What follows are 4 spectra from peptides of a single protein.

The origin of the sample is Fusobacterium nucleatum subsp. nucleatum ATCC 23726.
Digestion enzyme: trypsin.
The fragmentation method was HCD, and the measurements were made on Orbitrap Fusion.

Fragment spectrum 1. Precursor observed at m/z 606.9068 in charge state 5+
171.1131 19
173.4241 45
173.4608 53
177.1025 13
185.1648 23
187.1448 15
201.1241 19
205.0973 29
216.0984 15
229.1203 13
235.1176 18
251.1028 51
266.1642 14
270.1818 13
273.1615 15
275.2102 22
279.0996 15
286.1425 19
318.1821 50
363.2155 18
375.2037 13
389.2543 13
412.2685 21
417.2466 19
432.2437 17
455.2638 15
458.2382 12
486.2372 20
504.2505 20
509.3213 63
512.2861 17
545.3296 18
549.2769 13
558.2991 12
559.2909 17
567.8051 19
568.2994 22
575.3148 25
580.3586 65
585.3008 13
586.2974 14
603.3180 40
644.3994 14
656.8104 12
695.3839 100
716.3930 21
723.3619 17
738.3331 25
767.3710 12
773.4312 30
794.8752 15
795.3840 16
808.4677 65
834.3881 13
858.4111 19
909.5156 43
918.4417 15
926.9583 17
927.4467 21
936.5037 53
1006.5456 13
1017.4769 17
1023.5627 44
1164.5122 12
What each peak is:
275.2102 → y2
412.2685 → y3
509.3213 → y4
580.3586 → y5
695.3839 → y6
808.4677 → y7
909.5156 → y8
455.2638 → y8 2+
1023.5627 → y9
512.2861 → y9 2+
858.4111 → y15 2+
926.9583 → y16 2+
723.3619 → y19 3+
205.0973 → b2
318.1821 → b3
417.2466 → b4
603.3180 → b6
716.3930 → b7
1006.5456 → y9-NH3
567.8051 → y10-NH3 2+
918.4417 → y16-NH3 2+
585.3008 → b6-H2O
177.1025 → a2
389.2543 → a4
171.1131 → GI internal
201.1241 → VE-CO internal
216.0984 → TN internal
229.1203 → VE internal
235.1176 → PH internal
266.1642 → HK internal
270.1818 → GIV internal
286.1425 → VEG internal
363.2155 → PHK internal
Ranking: {"FGIVEGLM(+15.99)TTIHAYTNDQNTLDAPHKK": "99%"}

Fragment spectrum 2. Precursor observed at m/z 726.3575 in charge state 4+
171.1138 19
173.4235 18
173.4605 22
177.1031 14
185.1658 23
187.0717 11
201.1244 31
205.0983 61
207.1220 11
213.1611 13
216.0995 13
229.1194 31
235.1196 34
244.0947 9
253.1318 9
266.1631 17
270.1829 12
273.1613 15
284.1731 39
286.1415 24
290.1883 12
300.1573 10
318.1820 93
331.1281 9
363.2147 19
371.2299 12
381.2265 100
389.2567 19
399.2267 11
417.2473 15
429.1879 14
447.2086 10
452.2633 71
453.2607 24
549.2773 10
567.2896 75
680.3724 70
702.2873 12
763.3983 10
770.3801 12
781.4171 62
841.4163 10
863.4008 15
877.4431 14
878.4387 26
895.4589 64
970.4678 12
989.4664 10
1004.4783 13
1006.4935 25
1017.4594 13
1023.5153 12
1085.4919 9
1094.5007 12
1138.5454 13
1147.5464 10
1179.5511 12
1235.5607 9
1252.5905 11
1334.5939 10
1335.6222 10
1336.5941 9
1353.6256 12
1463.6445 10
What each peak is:
284.1731 → y2
381.2265 → y3
452.2633 → y4
567.2896 → y5
680.3724 → y6
781.4171 → y7
895.4589 → y8
1023.5153 → y9
1138.5454 → y10
1252.5905 → y11
1353.6256 → y12
205.0983 → b2
318.1820 → b3
417.2473 → b4
1004.4783 → b18 2+
266.1631 → y2-H2O
363.2147 → y3-H2O
549.2773 → y5-H2O
763.3983 → y7-H2O
877.4431 → y8-H2O
878.4387 → y8-NH3
1006.4935 → y9-NH3
1235.5607 → y11-NH3
1335.6222 → y12-H2O
1336.5941 → y12-NH3
1085.4919 → y19-NH3 2+
177.1031 → a2
290.1883 → a3
389.2567 → a4
171.1138 → GI internal
185.1658 → IV-CO internal
187.0717 → EG internal
201.1244 → VE-CO internal
207.1220 → PH-CO internal
213.1611 → IV internal
216.0995 → TN internal
229.1194 → VE internal
235.1196 → PH internal
244.0947 → DQ internal
270.1829 → GIV internal
286.1415 → VEG internal
300.1573 → EGL internal
399.2267 → GIVE internal
Ranking: {"FGIVEGLM(+15.99)TTIHAYTNDQNTLDAPHK": "99%"}

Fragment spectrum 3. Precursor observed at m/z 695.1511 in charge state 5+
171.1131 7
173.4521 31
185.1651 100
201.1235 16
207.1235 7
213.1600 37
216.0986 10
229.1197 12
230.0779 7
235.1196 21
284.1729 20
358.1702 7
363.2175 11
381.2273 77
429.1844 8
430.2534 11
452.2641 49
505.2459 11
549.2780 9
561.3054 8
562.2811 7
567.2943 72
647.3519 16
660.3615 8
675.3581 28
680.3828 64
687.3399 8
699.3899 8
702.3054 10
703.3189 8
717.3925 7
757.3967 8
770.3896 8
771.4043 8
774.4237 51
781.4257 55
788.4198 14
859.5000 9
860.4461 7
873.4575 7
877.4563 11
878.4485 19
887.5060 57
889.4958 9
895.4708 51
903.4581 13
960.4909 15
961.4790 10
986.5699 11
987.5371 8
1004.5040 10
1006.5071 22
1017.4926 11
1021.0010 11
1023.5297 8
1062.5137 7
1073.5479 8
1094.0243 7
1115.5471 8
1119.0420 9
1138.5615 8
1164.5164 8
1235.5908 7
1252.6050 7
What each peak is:
284.1729 → y2
381.2273 → y3
452.2641 → y4
567.2943 → y5
680.3828 → y6
781.4257 → y7
895.4708 → y8
1023.5297 → y9
1138.5615 → y10
1252.6050 → y11
1094.0243 → y19 2+
213.1600 → b2
717.3925 → b6
774.4237 → b7
887.5060 → b8
986.5699 → b9
363.2175 → y3-H2O
549.2780 → y5-H2O
877.4563 → y8-H2O
878.4485 → y8-NH3
1006.5071 → y9-NH3
1235.5908 → y11-NH3
961.4790 → y17-NH3 2+
699.3899 → b6-H2O
757.3967 → b7-NH3
185.1651 → a2
171.1131 → GI internal
201.1235 → VE-CO internal
216.0986 → TN internal
229.1197 → VE internal
230.0779 → ND internal
235.1196 → PH internal
505.2459 → NDKF internal
Ranking: {"VLNDKFGIVEGLM(+15.99)TTIHAYTNDQNTLDAPHK": "99%"}

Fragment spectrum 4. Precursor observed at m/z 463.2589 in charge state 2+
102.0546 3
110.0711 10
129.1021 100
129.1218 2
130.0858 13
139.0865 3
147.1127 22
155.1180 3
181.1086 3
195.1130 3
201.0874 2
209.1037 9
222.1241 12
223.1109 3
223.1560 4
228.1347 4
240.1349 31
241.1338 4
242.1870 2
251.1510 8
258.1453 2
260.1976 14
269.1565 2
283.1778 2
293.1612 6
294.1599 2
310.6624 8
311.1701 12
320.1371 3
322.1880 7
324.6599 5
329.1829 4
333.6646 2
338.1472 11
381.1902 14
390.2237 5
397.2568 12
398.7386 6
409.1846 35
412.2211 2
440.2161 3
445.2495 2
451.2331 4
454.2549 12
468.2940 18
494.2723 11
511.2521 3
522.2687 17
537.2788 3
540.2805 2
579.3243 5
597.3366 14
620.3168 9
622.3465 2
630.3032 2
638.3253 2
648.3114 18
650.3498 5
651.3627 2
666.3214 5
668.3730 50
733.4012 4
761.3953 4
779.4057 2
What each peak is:
147.1127 → y1
260.1976 → y2
397.2568 → y3
468.2940 → y4
597.3366 → y5
668.3730 → y6
398.7386 → y7 2+
258.1453 → b2
329.1829 → b3
666.3214 → b6
333.6646 → b6 2+
779.4057 → b7
129.1021 → y1-H2O
130.0858 → y1-NH3
242.1870 → y2-H2O
579.3243 → y5-H2O
390.2237 → y7-NH3 2+
240.1349 → b2-H2O
311.1701 → b3-H2O
440.2161 → b4-H2O
511.2521 → b5-H2O
648.3114 → b6-H2O
324.6599 → b6-H2O 2+
761.3953 → b7-H2O
102.0546 → a1
638.3253 → a6
454.2549 → p-H2O 2+
181.1086 → AH-CO internal
201.0874 → AE internal
209.1037 → AH internal
223.1560 → HI-CO internal
251.1510 → HI internal
320.1371 → EAH-H2O internal
322.1880 → AHI internal
338.1472 → EAH internal
409.1846 → AEAH internal
451.2331 → EAHI internal
110.0711 → immonium H
Ranking: {"EKAEAHIK": "99%"}

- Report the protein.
  Glyceraldehyde-3-phosphate dehydrogenase (gap, D5RAR0).

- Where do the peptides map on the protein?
  EKAEAHIK (104-111), VLNDKFGIVEGLMTTIHAYTNDQNTLDAPHK (162-192), FGIVEGLMTTIHAYTNDQNTLDAPHK (167-192), FGIVEGLMTTIHAYTNDQNTLDAPHKK (167-193).

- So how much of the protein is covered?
  40 of 335 amino acid residues (12%).